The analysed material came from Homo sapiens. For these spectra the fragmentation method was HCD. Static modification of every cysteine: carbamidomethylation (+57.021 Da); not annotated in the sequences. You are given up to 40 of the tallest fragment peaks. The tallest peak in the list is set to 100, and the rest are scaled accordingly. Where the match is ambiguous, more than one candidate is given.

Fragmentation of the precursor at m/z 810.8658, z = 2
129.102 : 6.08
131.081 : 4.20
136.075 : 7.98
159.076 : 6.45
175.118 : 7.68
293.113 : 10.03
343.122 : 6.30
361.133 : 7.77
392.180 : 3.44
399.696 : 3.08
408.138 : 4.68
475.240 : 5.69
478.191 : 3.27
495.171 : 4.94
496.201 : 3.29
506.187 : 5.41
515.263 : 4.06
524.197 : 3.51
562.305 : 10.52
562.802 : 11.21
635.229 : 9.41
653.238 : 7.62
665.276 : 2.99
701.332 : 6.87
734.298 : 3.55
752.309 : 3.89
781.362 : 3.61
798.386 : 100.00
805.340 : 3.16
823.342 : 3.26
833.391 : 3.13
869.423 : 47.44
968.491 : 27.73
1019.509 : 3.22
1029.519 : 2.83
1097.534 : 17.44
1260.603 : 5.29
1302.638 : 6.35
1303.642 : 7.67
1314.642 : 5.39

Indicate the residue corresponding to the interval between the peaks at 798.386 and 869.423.
The peaks are 71.037 apart, matching alanine (A) with residue mass 71.037.

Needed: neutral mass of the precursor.
1619.717 Da, the result of (m/z minus 1.00728) times 2.

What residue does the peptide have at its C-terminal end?
Arginine (R).

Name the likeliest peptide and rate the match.
* SASDYEVAPPEYHR - 99%

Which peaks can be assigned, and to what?
y1 = 175.118, y3 = 475.240, y5 = 701.332, y6 = 798.386, y7 = 869.423, y8 = 968.491, y9 = 1097.534, y10 = 1260.603, b2 = 159.076, b4 = 361.133, b5 = 524.197, b6 = 653.238, b7 = 752.309, b8 = 823.342, y6-NH3 = 781.362, b4-H2O = 343.122, b5-H2O = 506.187, b6-H2O = 635.229, b7-H2O = 734.298, b8-H2O = 805.340, a2 = 131.081, a5 = 496.201, internal YE = 293.113, internal YEV = 392.180, internal DYE = 408.138, internal SDYE = 495.171, imm Y = 136.075

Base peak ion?
m/z 798.386 is due to y6, that is, the last 6 residues (PPEYHR), charge 1+.